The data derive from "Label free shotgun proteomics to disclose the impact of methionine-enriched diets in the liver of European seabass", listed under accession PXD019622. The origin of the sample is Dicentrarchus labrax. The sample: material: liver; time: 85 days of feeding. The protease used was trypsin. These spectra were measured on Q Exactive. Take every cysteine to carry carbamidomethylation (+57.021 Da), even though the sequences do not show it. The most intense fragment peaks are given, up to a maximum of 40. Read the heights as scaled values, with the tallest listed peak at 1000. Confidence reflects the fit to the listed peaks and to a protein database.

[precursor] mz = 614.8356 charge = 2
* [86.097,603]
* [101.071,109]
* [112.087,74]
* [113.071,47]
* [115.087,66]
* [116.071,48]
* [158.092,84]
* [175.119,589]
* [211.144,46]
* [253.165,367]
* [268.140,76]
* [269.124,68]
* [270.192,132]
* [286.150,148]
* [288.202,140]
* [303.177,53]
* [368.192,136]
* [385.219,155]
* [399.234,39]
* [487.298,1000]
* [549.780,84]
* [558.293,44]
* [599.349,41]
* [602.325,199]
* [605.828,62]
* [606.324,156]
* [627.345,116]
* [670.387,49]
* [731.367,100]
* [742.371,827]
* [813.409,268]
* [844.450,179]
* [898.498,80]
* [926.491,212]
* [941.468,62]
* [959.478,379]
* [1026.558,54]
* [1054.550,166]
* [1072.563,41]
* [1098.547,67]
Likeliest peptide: IRDEEVAQLR [50%]; else IDREEVAQLR [20%]
Neutral mass: 1227.657 Da
Fragment assignments for the first candidate:
175.119,y1
288.202,y2
487.298,y4
844.450,y7
959.478,y8
558.293,y9++
270.192,b2
385.219,b3
742.371,b6
813.409,b7
941.468,b8
1054.550,b9
158.092,y1-NH3
399.234,y3-NH3
1098.547,y9-NH3
549.780,y9-NH3++
253.165,b2-NH3
368.192,b3-NH3
1026.558,a9
605.828,precursor-H2O++
606.324,precursor-NH3++
86.097,imm. L/I
101.071,imm. Q
112.087,imm. R-NH3